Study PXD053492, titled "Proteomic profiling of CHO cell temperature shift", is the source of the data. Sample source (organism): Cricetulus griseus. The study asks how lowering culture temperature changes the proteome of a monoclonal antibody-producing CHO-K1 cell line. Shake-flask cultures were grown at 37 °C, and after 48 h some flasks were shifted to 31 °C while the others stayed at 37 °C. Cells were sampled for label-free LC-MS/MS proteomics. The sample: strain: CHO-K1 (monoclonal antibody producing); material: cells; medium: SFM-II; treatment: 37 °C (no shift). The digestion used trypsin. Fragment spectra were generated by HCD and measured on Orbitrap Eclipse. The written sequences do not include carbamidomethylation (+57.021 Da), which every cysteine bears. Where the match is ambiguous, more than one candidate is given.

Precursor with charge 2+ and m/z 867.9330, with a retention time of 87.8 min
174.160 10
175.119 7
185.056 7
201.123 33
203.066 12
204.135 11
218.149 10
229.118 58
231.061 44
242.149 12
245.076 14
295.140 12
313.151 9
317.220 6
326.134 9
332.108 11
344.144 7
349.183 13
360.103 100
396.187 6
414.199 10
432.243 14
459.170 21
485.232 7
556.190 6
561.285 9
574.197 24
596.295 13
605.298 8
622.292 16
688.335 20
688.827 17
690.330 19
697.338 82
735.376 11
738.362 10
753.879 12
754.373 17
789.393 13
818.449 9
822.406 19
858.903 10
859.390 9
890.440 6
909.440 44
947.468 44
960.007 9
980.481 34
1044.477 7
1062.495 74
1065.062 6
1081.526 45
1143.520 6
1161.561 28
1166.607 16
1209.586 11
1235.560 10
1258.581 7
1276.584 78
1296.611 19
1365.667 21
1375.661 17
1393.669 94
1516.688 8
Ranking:
#1 DLLPSQTASSLCISSR (secure)
Formula: C71H123N21O27S; Calculated monoisotopic mass: 1733.8618 Da; Share of listed intensity explained: 46%; Cleavages seen: 12 of 15; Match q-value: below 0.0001; Measured neutral mass: 1733.851 Da
Interpreted peaks: 175.119 is y1, 201.123 is a2, 229.118 is b2, 295.140 is internal PSQ-H2O, 313.151 is internal PSQ, 349.183 is y3, 414.199 is internal PSQT, 485.232 is internal PSQTA, 596.295 is y11-H2O 2+, 605.298 is y11 2+, 622.292 is y5, 688.335 is y13-H2O 2+, 688.827 is y13-NH3 2+, 697.338 is y13 2+, 735.376 is y6, 738.362 is b7-NH3, 753.879 is y14 2+, 822.406 is y7, 909.440 is y8, 980.481 is y9, 1081.526 is y10, 1209.586 is y11, 1296.611 is y12, 1375.661 is y13-H2O, 1393.669 is y13